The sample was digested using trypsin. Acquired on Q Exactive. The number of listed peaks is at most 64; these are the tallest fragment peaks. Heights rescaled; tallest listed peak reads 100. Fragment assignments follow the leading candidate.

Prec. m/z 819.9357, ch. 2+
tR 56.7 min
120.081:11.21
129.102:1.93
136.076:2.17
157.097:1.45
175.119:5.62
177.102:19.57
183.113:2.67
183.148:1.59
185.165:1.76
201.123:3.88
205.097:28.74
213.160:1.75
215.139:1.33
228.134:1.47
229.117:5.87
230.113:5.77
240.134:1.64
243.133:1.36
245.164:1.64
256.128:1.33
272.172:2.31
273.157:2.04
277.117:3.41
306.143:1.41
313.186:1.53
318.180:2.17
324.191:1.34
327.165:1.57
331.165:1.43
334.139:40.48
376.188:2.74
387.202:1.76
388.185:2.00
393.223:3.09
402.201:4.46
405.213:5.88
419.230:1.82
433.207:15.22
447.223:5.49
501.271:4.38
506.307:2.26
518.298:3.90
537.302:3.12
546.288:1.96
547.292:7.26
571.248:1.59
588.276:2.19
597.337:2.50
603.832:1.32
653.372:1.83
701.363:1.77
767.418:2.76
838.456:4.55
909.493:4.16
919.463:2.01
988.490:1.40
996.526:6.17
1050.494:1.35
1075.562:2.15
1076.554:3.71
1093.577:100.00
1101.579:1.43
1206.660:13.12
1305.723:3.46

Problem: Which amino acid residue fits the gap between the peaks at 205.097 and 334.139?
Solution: It works out to 129.042, which fits glutamate (E) (residue mass 129.043).

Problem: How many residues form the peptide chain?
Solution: Residue count: 15.

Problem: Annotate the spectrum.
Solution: 175.12 is y(1), 393.22 is y(3), 506.31 is y(4), 653.37 is y(5), 767.42 is y(6), 838.46 is y(7), 909.49 is y(8), 996.53 is y(9), 1093.58 is y(10), 547.29 is y(10) 2+, 1206.66 is y(11), 603.83 is y(11) 2+, 1305.72 is y(12), 205.10 is b(2), 334.14 is b(3), 433.21 is b(4), 546.29 is b(5), 1075.56 is y(10)-H2O, 1076.55 is y(10)-NH3, 177.10 is a(2), 306.14 is a(3), 405.21 is a(4), 518.30 is a(5), 185.17 is internal VL-CO, 201.12 is internal EV-CO, 213.16 is internal VL, 229.12 is internal EV, 230.11 is internal SAA, 256.13 is internal PSA, 277.12 is internal FE, 327.17 is internal PSAA, 376.19 is internal FEV, 588.28 is internal PSAANF, 120.08 is imm(F)

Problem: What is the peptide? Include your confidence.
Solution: GFEVLPSAANFIFAR
Confidence: 99%

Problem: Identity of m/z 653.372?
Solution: That peak, m/z 653.372, is y(5): the last 5 residues (FIFAR), charge 1+.

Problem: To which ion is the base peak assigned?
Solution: m/z 1093.577: y(10), the last 10 residues (PSAANFIFAR), charge 1+.